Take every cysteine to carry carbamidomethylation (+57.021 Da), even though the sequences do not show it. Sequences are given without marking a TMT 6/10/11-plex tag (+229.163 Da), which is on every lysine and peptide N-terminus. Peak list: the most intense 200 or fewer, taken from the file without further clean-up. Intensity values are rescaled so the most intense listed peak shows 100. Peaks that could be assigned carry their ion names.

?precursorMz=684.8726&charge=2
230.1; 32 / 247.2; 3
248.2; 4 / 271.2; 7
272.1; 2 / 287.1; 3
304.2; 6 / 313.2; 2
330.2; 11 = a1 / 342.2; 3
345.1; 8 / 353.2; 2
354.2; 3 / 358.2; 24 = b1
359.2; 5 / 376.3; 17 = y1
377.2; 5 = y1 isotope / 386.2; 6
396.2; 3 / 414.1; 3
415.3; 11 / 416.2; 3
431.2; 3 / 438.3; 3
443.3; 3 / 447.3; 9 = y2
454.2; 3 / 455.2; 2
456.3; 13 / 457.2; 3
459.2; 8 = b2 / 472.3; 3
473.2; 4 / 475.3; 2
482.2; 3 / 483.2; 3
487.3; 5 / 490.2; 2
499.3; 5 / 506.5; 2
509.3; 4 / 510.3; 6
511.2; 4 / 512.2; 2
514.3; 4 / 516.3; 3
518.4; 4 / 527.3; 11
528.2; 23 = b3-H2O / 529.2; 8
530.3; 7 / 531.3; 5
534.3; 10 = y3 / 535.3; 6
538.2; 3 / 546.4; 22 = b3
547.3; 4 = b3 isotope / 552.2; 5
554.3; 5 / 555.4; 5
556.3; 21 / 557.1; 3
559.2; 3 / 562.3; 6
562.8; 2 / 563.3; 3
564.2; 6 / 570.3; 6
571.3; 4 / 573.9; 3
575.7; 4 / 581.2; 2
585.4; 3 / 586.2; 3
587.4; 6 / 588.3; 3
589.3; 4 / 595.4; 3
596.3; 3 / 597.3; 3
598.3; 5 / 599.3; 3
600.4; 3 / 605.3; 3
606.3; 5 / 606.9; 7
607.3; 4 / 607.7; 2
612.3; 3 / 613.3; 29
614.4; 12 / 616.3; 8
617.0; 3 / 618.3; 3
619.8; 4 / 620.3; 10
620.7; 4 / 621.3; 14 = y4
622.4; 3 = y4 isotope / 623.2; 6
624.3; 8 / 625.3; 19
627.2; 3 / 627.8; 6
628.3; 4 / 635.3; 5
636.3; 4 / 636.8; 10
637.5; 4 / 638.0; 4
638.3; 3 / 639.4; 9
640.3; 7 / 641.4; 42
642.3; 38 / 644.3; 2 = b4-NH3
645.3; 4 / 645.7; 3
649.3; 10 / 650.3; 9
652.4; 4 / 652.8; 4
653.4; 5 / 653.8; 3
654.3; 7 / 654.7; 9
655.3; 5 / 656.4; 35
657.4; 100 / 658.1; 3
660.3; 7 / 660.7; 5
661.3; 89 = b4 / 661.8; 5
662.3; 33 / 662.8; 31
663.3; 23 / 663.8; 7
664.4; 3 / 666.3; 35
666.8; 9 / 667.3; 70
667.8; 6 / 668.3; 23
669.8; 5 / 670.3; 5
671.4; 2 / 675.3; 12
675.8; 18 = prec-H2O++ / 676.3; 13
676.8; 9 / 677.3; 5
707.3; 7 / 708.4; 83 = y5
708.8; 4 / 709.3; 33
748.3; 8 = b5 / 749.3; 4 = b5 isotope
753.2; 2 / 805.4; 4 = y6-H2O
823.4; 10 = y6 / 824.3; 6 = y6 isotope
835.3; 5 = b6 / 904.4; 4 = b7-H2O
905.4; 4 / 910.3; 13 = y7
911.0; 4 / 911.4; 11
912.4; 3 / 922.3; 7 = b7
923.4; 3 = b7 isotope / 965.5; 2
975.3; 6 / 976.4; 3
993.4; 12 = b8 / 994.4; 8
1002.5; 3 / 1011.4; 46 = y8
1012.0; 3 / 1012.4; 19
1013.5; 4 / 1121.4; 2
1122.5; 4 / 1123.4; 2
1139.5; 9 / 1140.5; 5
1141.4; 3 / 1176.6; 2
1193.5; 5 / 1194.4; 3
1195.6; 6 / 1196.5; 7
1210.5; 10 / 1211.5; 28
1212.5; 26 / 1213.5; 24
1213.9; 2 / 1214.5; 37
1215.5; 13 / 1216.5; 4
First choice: QTSDSSSAK, 99%
PTMs: only the fixed ones
Chemical formula: C50[13C]8H99N13[15N]2O22
Calculated monoisotopic mass: 1367.7298 Da
Error: +0.6 ppm
Explained intensity: 24%
Bonds covered: 8 of 8
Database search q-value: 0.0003
Protein: Serine/threonine-protein kinase RIO1 (RIOK1, Q9BRS2)
Location: 96-104
Organism: Homo sapiens
Order taken from the database: none

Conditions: The study covers Homo sapiens and Bos taurus. Digest: trypsin. Mass spectrometer Orbitrap Fusion Lumos, fragmentation CID. Fragments were measured at unit resolution, so match them within 0.5 m/z.